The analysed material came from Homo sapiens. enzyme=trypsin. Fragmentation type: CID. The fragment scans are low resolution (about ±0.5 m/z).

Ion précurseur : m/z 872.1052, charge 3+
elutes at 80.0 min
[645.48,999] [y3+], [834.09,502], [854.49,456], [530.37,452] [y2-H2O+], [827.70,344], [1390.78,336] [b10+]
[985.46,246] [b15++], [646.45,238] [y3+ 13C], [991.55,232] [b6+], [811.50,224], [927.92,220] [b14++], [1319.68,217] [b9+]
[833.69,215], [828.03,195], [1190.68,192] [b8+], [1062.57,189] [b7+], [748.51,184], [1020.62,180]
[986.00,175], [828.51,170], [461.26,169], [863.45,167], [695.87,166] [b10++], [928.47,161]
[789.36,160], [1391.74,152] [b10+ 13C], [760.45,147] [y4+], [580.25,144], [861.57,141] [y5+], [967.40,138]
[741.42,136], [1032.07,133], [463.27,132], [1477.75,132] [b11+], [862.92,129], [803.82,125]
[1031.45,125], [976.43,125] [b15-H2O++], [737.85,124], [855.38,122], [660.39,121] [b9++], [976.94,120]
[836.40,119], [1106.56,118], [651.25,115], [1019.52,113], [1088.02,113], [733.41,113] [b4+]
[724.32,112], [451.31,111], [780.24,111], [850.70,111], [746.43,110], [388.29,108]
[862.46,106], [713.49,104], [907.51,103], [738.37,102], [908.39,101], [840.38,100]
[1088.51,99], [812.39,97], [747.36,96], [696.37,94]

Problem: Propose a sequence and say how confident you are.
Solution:
1. [TMTpro]-LSEVEEAQEASM[Oxidation]ETDPK[TMTpro]P - 99%

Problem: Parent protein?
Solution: THO complex subunit 7 (THOC7, Q6I9Y2), residues 187 to 204.

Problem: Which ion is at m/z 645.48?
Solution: Identity of m/z 645.48: y3+ - the last 3 residues (PKP), charge 1+.